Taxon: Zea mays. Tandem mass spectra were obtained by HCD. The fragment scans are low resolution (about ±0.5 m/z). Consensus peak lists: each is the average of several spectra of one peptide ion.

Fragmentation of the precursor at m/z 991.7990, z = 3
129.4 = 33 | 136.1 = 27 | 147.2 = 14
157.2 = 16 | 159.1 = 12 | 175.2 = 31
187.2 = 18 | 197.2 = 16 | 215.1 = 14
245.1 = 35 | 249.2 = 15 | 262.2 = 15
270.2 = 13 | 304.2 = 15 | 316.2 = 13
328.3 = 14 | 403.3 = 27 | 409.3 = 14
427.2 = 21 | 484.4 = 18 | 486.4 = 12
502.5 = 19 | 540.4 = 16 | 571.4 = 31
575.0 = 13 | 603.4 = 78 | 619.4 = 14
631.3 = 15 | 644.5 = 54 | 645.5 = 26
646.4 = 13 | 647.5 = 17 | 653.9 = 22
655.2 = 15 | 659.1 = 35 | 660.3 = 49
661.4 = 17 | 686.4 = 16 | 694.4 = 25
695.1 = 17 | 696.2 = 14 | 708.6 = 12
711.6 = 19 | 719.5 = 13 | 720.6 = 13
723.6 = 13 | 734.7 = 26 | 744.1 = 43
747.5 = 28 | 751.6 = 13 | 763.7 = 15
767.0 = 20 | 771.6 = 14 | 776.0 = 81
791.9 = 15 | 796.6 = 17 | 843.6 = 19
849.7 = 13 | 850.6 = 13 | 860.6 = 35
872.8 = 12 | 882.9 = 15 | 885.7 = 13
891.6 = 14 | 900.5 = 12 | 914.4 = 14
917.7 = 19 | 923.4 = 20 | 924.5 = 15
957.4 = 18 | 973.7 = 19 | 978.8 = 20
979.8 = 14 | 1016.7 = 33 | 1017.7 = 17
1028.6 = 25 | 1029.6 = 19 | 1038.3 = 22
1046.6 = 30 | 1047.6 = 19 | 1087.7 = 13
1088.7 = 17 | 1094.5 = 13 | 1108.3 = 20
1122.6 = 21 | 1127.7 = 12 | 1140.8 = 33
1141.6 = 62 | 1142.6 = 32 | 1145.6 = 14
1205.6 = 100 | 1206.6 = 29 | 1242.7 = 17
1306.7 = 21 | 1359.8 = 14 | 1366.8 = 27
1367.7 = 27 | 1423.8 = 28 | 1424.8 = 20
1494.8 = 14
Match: KTGM(ox)SLIIGVYDEPM(ox)TPGQC(cam)NM(ox)VVER - secure, 99%
Modifications: oxidation on M4, oxidation on M15, carbamidomethylation on C20 and oxidation on M22
Molecular formula: C124H205N33O43S4
Calculated monoisotopic mass: 2972.3752 Da
Matched intensity: 31%
Protein: Profilin-4 (PRO4, O22655)
Residues: 96-121
Order not shown by the fragments: K1-I7, Y11-E13, P14-M15, P17-Q19, C20-M22
Peak assignments: Imm-Y 136.1; y(1)-H2O 157.2; y(1) 175.2; y(2) 304.2; y(3) 403.3; y(4) 502.5; y(10)++ 603.4; y(11)++ 653.9; a(7) 719.5; b(7) 747.5; y(13)++ 776.0; b(8) 860.6; b(9)-NH3 900.5; b(9) 917.7; y(7) 923.4; b(10) 1016.7; b(10) iso1 1017.7; y(10) 1205.6; y(10) iso1 1206.6; y(11) 1306.7; b(13) 1423.8; b(13) iso1 1424.8